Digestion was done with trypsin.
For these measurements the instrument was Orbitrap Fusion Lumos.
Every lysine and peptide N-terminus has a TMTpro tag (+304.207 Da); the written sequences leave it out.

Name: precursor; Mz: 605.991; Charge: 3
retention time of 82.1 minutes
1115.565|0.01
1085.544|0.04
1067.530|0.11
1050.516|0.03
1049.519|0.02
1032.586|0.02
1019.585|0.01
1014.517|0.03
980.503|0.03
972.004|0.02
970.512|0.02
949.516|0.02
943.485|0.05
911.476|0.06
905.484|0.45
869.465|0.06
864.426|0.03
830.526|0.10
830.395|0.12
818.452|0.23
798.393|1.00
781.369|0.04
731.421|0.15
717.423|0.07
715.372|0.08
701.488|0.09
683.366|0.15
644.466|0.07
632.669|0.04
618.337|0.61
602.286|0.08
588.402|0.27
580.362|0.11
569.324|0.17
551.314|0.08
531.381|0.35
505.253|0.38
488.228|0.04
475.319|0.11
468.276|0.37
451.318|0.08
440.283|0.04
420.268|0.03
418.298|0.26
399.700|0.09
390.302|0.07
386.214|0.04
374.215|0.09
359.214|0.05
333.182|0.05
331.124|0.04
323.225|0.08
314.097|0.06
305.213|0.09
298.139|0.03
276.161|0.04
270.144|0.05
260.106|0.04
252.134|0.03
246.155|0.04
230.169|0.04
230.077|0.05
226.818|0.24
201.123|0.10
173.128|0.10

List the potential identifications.
  YTNDLSSILMQAR (99%)

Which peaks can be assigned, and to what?
173.128 is internal-LS-CO; 201.123 is internal-LS; 230.077 is internal-ND; 246.155 is y_2; 260.106 is internal-MQ; 305.213 is whole tag; 331.124 is internal-TND; 374.215 is y_3; 440.283 is a_1; 468.276 is b_1; 488.228 is y_4-NH3; 505.253 is y_4; 551.314 is b_2-H2O; 569.324 is b_2; 618.337 is y_5; 683.366 is b_3; 731.421 is y_6; 781.369 is b_4-NH3; 798.393 is b_4; 818.452 is y_7; 905.484 is y_8; 911.476 is b_5; 980.503 is b_6-H2O; 1067.530 is b_7-H2O; 1085.544 is b_7